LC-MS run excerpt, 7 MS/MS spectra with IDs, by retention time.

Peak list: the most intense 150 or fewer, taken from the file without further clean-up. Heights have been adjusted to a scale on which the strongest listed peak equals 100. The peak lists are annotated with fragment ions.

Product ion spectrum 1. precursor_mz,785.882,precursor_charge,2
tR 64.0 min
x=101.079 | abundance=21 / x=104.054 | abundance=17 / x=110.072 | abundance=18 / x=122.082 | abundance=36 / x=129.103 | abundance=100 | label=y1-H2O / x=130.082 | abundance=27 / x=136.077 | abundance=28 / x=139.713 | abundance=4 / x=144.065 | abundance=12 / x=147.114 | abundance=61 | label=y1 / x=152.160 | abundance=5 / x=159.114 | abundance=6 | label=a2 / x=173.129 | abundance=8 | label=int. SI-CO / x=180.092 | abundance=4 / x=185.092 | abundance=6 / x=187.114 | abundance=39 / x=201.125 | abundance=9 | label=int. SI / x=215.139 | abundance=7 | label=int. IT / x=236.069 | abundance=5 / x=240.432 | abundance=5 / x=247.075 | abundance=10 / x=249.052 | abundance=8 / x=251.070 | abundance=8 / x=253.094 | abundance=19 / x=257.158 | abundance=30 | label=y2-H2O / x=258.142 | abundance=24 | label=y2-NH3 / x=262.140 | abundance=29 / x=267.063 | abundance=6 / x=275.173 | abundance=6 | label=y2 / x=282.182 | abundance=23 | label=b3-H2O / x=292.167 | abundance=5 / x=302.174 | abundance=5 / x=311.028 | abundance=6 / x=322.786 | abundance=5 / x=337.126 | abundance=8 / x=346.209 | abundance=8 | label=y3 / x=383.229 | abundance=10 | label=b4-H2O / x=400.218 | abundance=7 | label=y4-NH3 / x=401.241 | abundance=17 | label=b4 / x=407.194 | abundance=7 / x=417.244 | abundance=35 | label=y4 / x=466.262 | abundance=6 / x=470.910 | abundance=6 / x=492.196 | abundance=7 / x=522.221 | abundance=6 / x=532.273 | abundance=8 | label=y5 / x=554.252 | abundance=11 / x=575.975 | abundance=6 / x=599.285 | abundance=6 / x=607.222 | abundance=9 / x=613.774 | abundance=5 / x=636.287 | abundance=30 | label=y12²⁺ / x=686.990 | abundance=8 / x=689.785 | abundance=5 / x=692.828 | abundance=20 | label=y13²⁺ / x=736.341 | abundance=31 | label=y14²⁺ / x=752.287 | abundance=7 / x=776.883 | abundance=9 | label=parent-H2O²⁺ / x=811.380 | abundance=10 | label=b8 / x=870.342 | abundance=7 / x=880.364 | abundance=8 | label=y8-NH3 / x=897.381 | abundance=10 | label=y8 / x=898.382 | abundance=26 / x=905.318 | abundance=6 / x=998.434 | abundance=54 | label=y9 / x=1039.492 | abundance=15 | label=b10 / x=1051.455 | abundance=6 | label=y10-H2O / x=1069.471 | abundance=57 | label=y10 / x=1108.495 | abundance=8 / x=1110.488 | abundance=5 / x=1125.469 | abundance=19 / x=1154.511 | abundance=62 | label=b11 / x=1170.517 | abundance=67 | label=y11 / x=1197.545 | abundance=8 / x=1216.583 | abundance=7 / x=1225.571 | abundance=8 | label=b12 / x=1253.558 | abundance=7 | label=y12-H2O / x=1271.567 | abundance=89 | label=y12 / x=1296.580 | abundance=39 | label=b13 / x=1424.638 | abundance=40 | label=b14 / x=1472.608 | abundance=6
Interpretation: VSITTATDLDDAAQK + a sodium ion in place of a proton (+21.982 Da) (site open)
Est. probability: 90%
Neutral mass: 1569.749 Da

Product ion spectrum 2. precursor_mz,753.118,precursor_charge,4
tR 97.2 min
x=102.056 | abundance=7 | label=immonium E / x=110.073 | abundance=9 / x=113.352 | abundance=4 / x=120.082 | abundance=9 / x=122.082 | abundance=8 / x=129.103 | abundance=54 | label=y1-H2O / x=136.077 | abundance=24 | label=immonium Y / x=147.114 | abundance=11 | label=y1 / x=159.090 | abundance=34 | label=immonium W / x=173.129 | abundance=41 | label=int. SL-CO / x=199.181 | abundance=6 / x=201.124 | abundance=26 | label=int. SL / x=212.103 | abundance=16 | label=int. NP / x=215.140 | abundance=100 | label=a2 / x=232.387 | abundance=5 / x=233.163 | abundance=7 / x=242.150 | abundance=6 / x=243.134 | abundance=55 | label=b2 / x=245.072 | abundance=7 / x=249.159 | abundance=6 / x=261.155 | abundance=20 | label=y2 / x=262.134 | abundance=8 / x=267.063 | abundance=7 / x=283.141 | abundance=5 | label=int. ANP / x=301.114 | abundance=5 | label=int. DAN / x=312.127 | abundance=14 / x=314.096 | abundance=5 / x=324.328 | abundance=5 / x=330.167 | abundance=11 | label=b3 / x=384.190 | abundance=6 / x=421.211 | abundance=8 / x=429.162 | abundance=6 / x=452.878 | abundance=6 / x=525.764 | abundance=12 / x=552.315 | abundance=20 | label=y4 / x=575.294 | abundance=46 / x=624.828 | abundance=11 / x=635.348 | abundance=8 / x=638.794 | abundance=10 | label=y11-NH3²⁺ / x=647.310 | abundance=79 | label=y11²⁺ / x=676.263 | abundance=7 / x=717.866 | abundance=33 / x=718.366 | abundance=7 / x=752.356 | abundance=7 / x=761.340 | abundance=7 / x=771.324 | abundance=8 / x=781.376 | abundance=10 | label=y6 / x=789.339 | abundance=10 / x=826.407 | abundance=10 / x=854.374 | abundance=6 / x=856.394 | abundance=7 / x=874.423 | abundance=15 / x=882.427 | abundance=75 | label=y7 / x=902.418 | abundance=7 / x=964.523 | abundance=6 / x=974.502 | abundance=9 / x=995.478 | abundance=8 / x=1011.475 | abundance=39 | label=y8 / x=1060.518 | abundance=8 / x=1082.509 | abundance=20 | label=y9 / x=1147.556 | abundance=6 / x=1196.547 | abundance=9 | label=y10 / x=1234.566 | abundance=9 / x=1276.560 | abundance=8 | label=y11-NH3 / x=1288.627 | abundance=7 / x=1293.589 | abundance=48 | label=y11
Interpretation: LESLVDETTKWIDANPNAETNDYKNK as its M+1 isotope
Est. probability: 85%
Lower-ranked matches: anything else [15%]
Molecular formula: C130H202N34O48 | Share of listed intensity explained: 65% | Bond coverage: 11 of 25 | Neutral mass: 3008.443 Da (M+1 peak)

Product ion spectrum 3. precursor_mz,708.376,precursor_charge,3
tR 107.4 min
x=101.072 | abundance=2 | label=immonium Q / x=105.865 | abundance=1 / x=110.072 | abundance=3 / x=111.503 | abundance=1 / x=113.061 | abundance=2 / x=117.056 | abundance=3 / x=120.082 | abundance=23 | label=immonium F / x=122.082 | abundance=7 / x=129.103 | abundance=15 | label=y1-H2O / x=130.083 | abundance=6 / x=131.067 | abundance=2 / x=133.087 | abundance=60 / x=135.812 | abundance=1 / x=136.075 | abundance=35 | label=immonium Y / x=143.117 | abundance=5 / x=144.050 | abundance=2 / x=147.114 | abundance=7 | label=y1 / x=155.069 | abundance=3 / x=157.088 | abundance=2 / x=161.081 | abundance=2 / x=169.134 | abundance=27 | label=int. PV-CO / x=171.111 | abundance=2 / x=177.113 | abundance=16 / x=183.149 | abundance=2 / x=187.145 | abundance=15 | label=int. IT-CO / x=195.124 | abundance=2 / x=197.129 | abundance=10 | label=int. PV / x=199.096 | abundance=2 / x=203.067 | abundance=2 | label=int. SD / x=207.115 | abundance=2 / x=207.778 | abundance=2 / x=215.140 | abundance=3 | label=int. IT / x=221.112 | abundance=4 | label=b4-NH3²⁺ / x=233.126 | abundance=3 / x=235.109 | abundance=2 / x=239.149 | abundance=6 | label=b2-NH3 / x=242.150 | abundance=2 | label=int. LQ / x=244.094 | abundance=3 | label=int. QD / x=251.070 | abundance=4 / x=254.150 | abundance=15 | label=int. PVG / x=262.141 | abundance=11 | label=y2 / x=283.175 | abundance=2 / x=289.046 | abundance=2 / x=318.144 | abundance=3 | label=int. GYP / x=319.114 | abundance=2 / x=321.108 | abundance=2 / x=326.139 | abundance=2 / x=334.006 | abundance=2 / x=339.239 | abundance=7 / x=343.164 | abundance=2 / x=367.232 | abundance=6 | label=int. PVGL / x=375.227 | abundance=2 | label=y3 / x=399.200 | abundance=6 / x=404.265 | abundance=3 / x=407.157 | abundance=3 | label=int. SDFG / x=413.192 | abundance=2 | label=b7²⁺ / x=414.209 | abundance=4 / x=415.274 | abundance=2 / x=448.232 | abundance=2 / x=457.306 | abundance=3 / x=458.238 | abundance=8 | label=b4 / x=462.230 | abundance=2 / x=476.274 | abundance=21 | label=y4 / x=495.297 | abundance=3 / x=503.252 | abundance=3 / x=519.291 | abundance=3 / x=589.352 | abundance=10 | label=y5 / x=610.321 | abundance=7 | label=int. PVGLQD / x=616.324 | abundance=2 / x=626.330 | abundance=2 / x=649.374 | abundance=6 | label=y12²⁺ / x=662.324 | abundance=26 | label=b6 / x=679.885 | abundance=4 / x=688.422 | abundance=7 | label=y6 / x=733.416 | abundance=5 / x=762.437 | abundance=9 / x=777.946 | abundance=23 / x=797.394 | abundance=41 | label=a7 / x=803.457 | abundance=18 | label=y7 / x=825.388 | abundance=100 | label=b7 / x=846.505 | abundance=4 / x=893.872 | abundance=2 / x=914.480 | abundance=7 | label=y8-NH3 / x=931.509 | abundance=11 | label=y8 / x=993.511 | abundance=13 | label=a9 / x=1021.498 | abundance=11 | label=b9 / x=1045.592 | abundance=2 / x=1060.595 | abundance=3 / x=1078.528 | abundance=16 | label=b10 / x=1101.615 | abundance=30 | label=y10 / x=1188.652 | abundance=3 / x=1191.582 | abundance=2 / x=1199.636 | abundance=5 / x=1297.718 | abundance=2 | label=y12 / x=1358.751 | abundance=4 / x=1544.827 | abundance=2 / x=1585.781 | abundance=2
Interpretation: VRSDFGYPVGLQDVITIDK as its M+1 isotope
Est. probability: 99%
Molecular formula: C96H152N24O30 | Share of listed intensity explained: 67% | Bond coverage: 13 of 18 | Neutral mass: 2122.106 Da (M+1 peak)

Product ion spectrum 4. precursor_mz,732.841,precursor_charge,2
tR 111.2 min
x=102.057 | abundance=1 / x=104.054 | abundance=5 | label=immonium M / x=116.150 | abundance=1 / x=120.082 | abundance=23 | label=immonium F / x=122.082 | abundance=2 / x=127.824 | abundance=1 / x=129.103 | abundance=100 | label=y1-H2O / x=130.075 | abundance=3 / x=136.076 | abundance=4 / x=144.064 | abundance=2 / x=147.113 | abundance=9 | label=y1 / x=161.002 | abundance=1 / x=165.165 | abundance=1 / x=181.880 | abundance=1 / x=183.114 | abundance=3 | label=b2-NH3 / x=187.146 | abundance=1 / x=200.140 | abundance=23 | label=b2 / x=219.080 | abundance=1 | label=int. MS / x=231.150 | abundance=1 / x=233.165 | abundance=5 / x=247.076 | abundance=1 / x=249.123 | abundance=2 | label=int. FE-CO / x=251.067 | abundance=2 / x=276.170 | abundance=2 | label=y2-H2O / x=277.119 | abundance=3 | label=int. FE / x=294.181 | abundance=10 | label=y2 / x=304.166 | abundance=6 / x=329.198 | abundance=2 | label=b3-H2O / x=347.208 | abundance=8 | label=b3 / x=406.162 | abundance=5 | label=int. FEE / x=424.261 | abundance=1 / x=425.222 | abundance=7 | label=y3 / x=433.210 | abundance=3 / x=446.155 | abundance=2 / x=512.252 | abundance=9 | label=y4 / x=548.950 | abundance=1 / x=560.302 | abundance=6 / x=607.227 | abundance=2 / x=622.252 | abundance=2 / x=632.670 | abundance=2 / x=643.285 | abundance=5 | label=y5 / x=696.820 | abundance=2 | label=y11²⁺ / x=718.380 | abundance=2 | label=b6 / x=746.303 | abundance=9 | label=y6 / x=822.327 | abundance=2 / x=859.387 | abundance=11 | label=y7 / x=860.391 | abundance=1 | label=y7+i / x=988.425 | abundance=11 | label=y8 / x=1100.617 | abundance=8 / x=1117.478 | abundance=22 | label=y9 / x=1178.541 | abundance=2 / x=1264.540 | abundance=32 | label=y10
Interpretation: AKFEELCMSMFK as its M+1 isotope
Est. probability: 99%
Molecular formula: C65H102N14O18S3 | Share of listed intensity explained: 82% | Bond coverage: 11 of 11 | Neutral mass: 1463.667 Da (M+1 peak)

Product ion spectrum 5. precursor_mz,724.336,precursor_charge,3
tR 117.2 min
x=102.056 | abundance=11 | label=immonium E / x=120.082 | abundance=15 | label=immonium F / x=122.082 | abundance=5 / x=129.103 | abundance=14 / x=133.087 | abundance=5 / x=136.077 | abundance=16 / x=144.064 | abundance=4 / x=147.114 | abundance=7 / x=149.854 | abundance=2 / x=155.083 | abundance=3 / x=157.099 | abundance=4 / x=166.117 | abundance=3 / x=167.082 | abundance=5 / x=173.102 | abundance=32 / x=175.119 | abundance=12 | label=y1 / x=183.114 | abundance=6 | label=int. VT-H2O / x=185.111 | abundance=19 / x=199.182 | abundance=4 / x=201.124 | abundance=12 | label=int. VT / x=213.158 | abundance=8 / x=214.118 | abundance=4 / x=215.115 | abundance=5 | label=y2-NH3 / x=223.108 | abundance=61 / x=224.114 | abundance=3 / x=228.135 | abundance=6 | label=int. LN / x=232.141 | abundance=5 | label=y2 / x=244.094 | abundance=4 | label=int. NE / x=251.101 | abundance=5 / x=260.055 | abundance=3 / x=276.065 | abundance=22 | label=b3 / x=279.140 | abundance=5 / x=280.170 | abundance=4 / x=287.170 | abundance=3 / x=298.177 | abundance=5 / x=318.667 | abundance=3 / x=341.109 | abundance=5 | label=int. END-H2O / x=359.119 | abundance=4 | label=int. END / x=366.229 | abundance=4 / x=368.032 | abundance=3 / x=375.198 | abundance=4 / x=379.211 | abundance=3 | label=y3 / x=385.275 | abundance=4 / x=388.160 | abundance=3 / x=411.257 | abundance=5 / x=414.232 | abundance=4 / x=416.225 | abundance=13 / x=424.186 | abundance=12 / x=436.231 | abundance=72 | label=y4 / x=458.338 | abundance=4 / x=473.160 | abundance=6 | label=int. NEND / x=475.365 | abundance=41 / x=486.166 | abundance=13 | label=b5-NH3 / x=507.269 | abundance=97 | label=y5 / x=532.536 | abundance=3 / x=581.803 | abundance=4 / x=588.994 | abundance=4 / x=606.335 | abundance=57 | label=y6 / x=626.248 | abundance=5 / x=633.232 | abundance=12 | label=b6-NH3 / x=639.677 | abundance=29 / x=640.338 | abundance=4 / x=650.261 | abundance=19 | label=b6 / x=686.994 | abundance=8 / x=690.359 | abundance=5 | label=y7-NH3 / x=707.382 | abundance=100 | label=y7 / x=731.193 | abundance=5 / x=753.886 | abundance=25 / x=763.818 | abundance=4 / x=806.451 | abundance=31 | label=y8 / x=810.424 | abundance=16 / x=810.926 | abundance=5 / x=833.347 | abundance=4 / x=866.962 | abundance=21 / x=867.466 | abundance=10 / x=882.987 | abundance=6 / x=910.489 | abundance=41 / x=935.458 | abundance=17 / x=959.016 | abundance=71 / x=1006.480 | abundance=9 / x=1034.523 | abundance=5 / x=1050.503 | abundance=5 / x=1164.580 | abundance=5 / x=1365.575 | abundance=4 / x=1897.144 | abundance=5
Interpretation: DGCLNFLNENDEVTVAGFGR as its M+1 isotope
Est. probability: 99%
Molecular formula: C92H140N26O33S | Share of listed intensity explained: 45% | Bond coverage: 10 of 19 | Neutral mass: 2169.986 Da (M+1 peak)

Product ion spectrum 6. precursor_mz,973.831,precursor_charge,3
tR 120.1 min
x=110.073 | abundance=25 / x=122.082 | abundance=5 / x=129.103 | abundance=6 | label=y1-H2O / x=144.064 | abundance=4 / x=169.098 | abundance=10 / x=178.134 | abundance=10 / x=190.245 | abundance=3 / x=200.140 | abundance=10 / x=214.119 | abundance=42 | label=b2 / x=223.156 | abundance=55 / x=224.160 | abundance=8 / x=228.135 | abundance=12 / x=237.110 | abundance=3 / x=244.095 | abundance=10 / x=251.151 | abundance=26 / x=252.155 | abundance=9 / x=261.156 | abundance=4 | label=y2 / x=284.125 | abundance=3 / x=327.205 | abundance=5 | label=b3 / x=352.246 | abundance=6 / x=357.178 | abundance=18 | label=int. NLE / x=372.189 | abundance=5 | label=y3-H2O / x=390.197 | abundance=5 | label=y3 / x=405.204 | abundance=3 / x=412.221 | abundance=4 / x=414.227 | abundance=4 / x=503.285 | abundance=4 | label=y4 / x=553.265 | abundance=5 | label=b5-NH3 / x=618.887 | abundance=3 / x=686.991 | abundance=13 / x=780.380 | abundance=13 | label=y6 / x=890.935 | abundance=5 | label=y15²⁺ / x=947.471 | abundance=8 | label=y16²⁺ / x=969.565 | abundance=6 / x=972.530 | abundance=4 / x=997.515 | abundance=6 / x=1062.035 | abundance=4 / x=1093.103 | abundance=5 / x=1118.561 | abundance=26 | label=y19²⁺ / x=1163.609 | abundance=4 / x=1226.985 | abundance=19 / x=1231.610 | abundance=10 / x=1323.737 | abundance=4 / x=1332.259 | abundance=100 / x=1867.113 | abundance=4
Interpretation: VNLENINEVLSTDNNKDILNYIENK as its M+1 isotope
Est. probability: 90%
Molecular formula: C125H204N34O46 | Share of listed intensity explained: 27% | Bond coverage: 9 of 24 | Neutral mass: 2918.471 Da (M+1 peak)

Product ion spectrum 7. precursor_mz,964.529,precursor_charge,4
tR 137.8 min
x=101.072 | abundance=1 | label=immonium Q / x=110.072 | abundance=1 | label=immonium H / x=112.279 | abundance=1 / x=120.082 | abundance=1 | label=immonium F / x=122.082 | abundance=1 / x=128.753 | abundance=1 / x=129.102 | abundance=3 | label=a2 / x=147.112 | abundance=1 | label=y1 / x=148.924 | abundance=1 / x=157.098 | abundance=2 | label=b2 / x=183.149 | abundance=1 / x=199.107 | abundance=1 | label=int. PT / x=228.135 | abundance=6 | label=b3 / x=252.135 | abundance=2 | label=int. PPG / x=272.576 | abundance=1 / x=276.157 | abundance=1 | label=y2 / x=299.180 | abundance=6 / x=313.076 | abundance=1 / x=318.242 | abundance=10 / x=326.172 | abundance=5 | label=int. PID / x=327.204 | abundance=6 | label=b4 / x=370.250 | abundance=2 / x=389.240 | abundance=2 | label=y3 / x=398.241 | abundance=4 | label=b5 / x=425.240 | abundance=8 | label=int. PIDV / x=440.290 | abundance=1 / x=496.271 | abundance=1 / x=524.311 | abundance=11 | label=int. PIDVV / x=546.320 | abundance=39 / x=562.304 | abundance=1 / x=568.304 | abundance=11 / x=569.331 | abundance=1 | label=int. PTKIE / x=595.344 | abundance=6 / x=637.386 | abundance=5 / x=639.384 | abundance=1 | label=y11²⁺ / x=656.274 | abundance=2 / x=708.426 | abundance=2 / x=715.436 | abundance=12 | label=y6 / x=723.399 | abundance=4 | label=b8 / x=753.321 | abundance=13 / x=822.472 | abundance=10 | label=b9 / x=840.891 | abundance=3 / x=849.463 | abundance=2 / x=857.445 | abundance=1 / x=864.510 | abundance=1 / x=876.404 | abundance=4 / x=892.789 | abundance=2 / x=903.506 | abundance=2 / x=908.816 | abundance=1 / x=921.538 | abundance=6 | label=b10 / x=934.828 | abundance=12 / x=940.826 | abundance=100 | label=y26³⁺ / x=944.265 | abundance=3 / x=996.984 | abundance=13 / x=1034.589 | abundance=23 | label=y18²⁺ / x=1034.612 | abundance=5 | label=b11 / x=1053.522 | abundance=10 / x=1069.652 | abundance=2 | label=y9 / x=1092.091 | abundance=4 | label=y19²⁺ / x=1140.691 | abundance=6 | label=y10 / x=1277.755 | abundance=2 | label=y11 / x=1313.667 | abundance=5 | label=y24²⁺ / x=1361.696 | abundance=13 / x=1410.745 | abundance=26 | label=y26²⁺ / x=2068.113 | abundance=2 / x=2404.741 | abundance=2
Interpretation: VGAVAPIDVVIPPGPTGMDPASIQFFHALQIPTKIEK as its M+1 isotope
Est. probability: 99%
Molecular formula: C179H285N43O49S | Share of listed intensity explained: 60% | Bond coverage: 18 of 36 | Neutral mass: 3854.087 Da (M+1 peak)

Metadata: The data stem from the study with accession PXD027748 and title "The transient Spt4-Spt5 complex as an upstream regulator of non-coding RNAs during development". Sampled organism(s): Paramecium tetraurelia. Anti-FLAG M2 agarose immunoprecipitation from whole-cell lysates, glycine or 3xFLAG peptide elution; TCEP reduction, MMTS blocking, trypsin digestion; nanoACQUITY RP-18 nano-LC, 160 min ACN gradient, Q Exactive data-dependent MS/MS. Recorded for this sample: material: whole-cell extract; time: beginning of sexual cycle (meiosis); medium: WGP medium, then starved; extract: anti-FLAG immunoprecipitate. Proteins were proteolysed with trypsin. Instrument = Q Exactive.